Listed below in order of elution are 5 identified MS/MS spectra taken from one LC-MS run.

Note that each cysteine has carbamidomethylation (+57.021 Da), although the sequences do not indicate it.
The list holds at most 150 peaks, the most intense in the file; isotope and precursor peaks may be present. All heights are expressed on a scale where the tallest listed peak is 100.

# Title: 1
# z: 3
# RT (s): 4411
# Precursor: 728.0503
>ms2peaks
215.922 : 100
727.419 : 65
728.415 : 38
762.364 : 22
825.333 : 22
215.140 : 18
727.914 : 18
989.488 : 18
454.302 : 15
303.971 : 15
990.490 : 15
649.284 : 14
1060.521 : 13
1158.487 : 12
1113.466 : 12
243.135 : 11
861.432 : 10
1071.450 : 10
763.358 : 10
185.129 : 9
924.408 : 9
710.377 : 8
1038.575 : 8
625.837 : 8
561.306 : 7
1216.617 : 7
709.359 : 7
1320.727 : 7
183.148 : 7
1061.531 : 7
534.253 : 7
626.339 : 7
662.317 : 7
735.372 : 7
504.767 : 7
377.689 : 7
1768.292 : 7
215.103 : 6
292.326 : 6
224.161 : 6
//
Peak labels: y5 (534.253); y6 +D (649.284); y7 +L (762.364); y8 +V (861.432); y10 +GA (989.488); y11 +A (1060.521); y13 +GV (1216.617); b11++ (561.306); b14 +AGA (1320.727); a2 (183.148); y10 iso1 (990.490); y11 iso1 (1061.531)
Top hit: LPAFATHQVGVAGAVLDESNGK with an M+1 precursor (probable)
Formula: C96H153N27O31; Calculated mass: 2180.1226 Da; Explained intensity: 23%; Backbone bonds with an ion: 7 of 21

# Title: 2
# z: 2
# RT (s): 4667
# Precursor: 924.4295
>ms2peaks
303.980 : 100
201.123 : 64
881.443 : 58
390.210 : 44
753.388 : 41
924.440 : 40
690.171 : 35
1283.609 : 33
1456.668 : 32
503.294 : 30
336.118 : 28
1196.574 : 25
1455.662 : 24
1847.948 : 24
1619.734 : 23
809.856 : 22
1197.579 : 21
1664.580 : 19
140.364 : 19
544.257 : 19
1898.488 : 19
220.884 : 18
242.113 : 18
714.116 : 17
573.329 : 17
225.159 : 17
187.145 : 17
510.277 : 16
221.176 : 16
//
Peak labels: y3 +TNR (390.210); y4 +L (503.294); y6 +SY (753.388); y7 +Q (881.443); y10 +SDL (1196.574); y11 +S (1283.609); y13 +GD (1455.662); y14++ +Y (809.856); a2 (201.123); int YGD (336.118); y10 iso1 (1197.579); y13 iso1 (1456.668)
Top hit: DIYGDSSDLQSYLTNR with an M+1 precursor (confident)
Formula: C78H119N21O31; Calculated mass: 1845.8381 Da; Explained intensity: 49%; Backbone bonds with an ion: 8 of 15

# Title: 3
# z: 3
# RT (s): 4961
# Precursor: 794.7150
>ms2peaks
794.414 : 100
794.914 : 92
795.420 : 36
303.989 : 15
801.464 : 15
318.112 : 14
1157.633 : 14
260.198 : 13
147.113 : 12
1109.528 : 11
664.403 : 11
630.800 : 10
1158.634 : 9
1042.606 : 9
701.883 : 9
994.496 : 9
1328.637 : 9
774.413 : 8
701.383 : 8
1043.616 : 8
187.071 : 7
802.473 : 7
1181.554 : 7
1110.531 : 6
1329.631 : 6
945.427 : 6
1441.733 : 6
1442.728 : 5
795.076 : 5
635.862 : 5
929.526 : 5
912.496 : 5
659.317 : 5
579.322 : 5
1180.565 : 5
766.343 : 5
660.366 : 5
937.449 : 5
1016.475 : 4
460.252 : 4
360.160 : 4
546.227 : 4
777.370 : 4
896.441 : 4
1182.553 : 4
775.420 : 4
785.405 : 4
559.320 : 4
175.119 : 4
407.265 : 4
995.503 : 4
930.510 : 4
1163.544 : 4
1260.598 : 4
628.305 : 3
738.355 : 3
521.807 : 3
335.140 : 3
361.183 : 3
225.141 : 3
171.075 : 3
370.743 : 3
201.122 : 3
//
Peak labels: y1 +R (175.119); y3 +GE (361.183); y4 +V (460.252); y5 +V (559.320); y6 +T (660.366); y7 +N (774.413); y9 +GY (994.496); y10 +D (1109.528); y11 +A (1180.565); b8 (896.441); y11-NH3 (1163.544); b12-NH3++ (628.305); y7 iso1 (775.420); y9 iso1 (995.503); y10 iso1 (1110.531)
Top hit: QANAHNFITGFADGYNTVVGER with an M+1 precursor (probable)
Formula: C104H153N31O34; Calculated mass: 2380.1196 Da; Explained intensity: 13%; Backbone bonds with an ion: 10 of 21

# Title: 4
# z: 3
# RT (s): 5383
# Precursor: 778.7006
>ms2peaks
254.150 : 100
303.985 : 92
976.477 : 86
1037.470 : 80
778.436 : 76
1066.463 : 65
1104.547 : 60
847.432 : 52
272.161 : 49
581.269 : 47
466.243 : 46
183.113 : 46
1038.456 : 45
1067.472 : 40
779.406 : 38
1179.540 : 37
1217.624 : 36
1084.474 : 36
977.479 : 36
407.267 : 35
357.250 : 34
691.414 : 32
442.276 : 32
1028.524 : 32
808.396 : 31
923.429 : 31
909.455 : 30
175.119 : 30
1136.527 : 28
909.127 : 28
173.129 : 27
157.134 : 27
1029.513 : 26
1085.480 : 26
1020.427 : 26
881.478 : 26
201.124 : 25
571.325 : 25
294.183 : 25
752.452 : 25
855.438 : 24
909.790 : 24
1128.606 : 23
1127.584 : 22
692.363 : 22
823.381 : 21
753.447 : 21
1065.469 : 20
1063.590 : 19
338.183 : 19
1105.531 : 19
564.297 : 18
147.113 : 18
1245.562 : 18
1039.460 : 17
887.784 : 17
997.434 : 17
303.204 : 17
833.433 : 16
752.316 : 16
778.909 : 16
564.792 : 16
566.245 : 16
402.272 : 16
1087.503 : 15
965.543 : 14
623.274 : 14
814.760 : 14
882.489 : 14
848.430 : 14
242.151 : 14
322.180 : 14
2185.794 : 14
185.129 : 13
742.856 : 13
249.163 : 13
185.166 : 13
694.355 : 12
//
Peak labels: y1 +R (175.119); y2 +Y (338.183); y4 +GA (466.243); y5 +D (581.269); y6 +L (694.355); y7 +N (808.396); y8 +D (923.429); y9 +N (1037.470); y10 +V (1136.527); b8 (997.434); b9 +S (1084.474); y9-NH3 (1020.427); b9-H2O (1066.463); b10-H2O (1179.540); b9-H2O iso1 (1067.472); b9 iso1 (1085.480)
Top hit: AYSHYFDLSIVNDNLDGAYR with an M+1 precursor (confident)
Formula: C105H149N27O34; Calculated mass: 2332.0760 Da; Explained intensity: 25%; Backbone bonds with an ion: 11 of 19

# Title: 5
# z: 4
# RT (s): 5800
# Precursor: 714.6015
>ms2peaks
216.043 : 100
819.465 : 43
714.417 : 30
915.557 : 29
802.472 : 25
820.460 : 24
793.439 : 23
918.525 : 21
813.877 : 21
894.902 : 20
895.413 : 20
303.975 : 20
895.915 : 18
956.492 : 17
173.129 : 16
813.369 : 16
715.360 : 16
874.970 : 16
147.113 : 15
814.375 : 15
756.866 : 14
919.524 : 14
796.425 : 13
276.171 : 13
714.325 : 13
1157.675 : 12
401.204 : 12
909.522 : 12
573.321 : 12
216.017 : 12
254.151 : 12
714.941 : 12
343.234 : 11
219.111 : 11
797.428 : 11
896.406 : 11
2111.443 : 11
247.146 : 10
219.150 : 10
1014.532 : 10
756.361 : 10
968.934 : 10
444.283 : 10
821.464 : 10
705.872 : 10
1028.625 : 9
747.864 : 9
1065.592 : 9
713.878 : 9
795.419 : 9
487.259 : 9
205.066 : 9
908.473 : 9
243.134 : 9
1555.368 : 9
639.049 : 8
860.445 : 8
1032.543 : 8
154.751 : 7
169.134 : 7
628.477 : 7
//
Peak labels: y1 +K (147.113); y3 +PV (343.234); y4 +T (444.283); y5 +E (573.321); y7 +FV (819.465); y8 +V (918.525); y9 +F (1065.592); b2 +FK (276.171); b13++ (756.361); b14++ +N(+0.98) (813.877); b16++ +YF (968.934); b13++ iso1 (756.866); b14++ iso1 (814.375); y8 iso1 (919.524)
Top hit: FKPSYVHSFGMTEN(+0.98)YFVFVETPVK with an M+1 precursor (probable) or FKPSYVHSFGMTENYFVFVETPVK with an M+2 precursor (unlikely)
Deamidation and a 13C precursor both add about 1 Da.
Formula: C137H192N28O37S; Calculated mass: 2853.3724 Da; Explained intensity: 23%; Backbone bonds with an ion: 10 of 23

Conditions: The sample was taken from Danio rerio. Sample details: material: photoreceptor outer segments (retina); genotype: bbs1 knockout; time: adult, 5 months; extract: sucrose gradient enriched outer segments. Peptides were generated by digestion with trypsin. Spectra from Q Exactive HF, fragmentation method HCD.